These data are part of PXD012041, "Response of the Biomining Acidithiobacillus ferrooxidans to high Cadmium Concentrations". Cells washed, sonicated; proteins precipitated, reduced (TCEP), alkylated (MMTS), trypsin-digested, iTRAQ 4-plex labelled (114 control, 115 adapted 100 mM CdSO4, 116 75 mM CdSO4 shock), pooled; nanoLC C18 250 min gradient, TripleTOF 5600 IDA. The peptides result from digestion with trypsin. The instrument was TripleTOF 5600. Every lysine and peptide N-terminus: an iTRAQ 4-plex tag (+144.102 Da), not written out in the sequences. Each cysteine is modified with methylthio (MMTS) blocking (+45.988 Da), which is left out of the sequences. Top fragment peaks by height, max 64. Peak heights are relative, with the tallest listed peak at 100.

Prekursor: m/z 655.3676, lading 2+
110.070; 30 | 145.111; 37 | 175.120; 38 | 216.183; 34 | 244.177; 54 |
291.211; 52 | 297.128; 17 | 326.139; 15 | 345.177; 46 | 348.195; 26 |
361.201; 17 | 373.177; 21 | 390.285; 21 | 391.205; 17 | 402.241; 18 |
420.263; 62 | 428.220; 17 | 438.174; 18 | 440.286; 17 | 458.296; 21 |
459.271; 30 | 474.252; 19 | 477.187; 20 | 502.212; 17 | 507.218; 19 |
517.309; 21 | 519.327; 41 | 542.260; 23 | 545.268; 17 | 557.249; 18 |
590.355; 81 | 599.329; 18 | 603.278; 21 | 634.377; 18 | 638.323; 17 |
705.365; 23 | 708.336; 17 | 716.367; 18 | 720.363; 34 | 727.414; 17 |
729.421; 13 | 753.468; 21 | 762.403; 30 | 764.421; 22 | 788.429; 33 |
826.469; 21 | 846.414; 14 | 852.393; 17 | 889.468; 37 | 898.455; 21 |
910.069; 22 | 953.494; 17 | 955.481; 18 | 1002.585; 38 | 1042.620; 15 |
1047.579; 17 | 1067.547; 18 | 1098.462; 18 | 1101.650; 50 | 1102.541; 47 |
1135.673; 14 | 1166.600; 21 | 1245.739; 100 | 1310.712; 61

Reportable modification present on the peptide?
Yes, it bears oxidation on M4.

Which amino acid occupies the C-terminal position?
Lysine, i.e. K.

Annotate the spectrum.
* 291.211 = y1
* 420.263 = y2
* 519.327 = y3
* 590.355 = y4
* 244.177 = b1
* 720.363 = b5
* 402.241 = y2-18
* 889.468 = y7-64
* 826.469 = b7-64
* 216.183 = a1

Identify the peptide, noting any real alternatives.
VLTM[Oxidation]DAVEK
How sure: 98%
Also possible: none close

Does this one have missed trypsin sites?
No, none.